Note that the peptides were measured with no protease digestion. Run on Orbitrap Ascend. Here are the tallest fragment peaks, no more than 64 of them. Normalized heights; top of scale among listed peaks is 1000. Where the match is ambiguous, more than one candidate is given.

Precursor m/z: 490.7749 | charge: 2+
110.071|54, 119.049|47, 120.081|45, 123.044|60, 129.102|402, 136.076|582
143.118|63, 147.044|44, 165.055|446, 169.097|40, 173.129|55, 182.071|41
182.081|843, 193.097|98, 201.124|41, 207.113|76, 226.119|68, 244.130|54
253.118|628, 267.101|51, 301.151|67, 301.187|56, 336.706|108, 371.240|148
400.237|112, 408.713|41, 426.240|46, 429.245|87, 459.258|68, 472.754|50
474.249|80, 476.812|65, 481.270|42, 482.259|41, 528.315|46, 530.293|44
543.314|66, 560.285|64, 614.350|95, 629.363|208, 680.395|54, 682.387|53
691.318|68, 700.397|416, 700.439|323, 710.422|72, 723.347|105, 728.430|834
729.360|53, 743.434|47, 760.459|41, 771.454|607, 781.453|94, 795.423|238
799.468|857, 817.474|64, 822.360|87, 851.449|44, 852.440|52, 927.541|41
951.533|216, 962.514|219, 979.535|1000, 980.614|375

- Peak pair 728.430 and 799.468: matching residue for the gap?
  Here the gap is 71.038, a match for alanine (A) with its residue mass of 71.037.

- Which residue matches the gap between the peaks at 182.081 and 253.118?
  The gap equals 71.037 and corresponds to alanine (A), which has a residue mass of 71.037.

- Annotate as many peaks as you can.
  immonium Y 136.076 | b2-17 169.097 | int TV-28 173.129 | y1 182.081 | int TV 201.124 | int KD 244.130 | y2 253.118 | b3 301.151 | b8(2+) 400.237 | b4 429.245 | p-17(2+) 482.259 | b5 530.293 | b6 629.363 | y6 680.395 | a7 700.439 | b7-18 710.422 | b7 728.430 | b8-18 781.453 | y7 795.423 | b8 799.468

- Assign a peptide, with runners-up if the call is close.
  GKDKTVVAY [99%]

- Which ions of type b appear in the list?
  b3, b4, b5, b6, b7 and b8.

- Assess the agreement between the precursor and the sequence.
  Theoretical m/z = 490.7742, thus error = +1.4 ppm.

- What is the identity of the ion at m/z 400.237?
  At m/z 400.237 the ion is b8(2+), which denotes the first 8 residues (GKDKTVVA), charge 2+.